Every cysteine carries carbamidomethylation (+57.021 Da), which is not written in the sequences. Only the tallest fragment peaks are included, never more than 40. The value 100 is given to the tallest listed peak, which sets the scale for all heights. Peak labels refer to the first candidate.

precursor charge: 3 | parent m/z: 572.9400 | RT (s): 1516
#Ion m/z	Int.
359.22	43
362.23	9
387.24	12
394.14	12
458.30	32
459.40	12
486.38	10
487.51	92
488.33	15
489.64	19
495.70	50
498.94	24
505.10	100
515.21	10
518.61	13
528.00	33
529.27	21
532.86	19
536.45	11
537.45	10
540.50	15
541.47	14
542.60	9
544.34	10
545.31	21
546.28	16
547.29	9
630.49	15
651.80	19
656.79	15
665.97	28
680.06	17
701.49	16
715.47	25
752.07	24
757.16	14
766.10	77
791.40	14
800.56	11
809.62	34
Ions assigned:
ion	m/z
y_4	486.38
y_8^2+	487.51
y_9^2+ +L	544.34
y_12^2+ +SVG	665.97
y_13^2+ +A	701.49
y_14^2+ +E	766.10
b_3 +WEA	387.24
b_10^2+	536.45
a_3	359.22
Best hit: WEASVGLAEQCDVPR
Reliability: probable
Bond coverage: 7 of 14; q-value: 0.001; Source protein: Histone-lysine N-methyltransferase, H3 lysine-36 specific (Nsd1, A0A8I6AMN8); Position in protein: 421-435; Protein's organism: Rattus norvegicus; Order not shown by the fragments: S4-G6, A8-Q10, D12-R15

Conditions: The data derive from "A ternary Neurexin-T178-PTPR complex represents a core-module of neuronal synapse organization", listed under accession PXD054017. Organisms in this study: Mus musculus and Rattus norvegicus. Brain or neuron membrane fractions solubilized in CL-91, affinity-purified, run briefly on SDS-PAGE, lanes cut in two sections, in-gel trypsin digest; nanoLC C18, acetic acid/acetonitrile gradient, Orbitrap Elite (CID top10) or Q Exactive HF-X (HCD top25), positive mode. The sample: material: brain membrane fraction; treatment: affinity purification with anti-NRX1-3; method: Orbitrap Elite, CID top10. Enzyme: trypsin. Ions fragmented via CID. Fragment m/z values are accurate only to about 0.5.